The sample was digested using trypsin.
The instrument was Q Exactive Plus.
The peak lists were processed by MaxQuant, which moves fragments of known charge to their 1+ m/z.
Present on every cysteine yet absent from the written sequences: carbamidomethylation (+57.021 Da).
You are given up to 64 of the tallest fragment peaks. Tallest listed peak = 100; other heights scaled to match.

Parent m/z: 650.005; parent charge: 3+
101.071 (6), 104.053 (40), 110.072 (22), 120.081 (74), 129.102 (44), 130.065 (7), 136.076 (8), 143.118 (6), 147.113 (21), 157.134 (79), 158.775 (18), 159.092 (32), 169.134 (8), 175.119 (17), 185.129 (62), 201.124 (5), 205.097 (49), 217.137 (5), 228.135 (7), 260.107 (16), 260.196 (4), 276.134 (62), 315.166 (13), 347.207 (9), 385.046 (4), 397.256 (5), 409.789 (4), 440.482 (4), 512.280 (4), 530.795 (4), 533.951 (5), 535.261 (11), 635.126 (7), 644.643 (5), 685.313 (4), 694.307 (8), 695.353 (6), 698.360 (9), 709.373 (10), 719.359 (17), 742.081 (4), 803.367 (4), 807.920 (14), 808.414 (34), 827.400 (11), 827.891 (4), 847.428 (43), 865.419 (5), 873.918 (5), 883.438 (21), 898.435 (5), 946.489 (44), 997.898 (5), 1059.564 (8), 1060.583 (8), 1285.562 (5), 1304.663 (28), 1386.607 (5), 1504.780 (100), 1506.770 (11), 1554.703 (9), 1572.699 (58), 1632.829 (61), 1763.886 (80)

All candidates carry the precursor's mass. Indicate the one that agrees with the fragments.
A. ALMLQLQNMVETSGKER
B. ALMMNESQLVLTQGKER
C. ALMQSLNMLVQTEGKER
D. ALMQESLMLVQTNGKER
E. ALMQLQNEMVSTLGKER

C, namely ALMQSLNMLVQTEGKER.

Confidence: firm
Peak identities: 101.071: imm(Q), 104.053: imm(M), 157.134: a2, 175.119: y1, 185.129: b2, 201.124: internal-SL, 228.135: internal-LN, 260.107: internal-MQ, 315.166: internal-SLN, 709.373: y12 2+, 719.359: y6, 807.920: y14-H2O 2+, 808.414: y14-NH3 2+, 847.428: y7, 873.918: y15-NH3 2+, 946.489: y8, 1059.564: y9, 1304.663: y11, 1504.780: y13, 1632.829: y14, 1763.886: y15